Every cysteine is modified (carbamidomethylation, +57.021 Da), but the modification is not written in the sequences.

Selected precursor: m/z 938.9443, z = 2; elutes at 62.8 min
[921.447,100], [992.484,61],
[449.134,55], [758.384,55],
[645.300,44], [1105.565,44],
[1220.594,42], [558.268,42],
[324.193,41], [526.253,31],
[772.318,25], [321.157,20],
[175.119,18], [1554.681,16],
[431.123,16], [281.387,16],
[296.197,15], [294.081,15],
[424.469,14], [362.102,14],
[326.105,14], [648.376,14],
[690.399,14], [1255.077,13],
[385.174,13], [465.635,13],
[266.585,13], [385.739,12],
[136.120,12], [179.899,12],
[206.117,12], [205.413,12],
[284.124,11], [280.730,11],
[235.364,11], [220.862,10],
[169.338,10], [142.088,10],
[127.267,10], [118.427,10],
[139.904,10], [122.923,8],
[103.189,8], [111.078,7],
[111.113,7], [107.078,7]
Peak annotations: 175.12 (y(1)) | 558.27 (y(4)) | 645.30 (y(5)) | 758.38 (y(6)) | 921.45 (y(7)) | 992.48 (y(8)) | 1105.57 (y(9)) | 1220.59 (y(10)) | 324.19 (b(3)) | 526.25 (b(5)) | 772.32 (b(7)) | 321.16 (y(2)-17) | 296.20 (a(3)) | 362.10 (int. DMD) | 449.13 (int. SDMD)
Match: [-17.0265]-QLVSDMDLAYLSGYYR
Confidence: secure, 99%
Alternatives: n/a
Mods: cyclisation to pyroglutamate on the N-terminus; Formula: C85H125N19O27S; Precursor error: +1.5 ppm; Explained intensity: 63%; Backbone bonds with an ion: 10 of 15; Neutral mass: 1875.874 Da

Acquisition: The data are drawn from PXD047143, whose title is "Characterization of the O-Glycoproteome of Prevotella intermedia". Organism: Prevotella intermedia ATCC 25611 = DSM 20706. Sample conditions: strain: ATCC 25611. Protein cleavage by trypsin. Run on Orbitrap Fusion Lumos.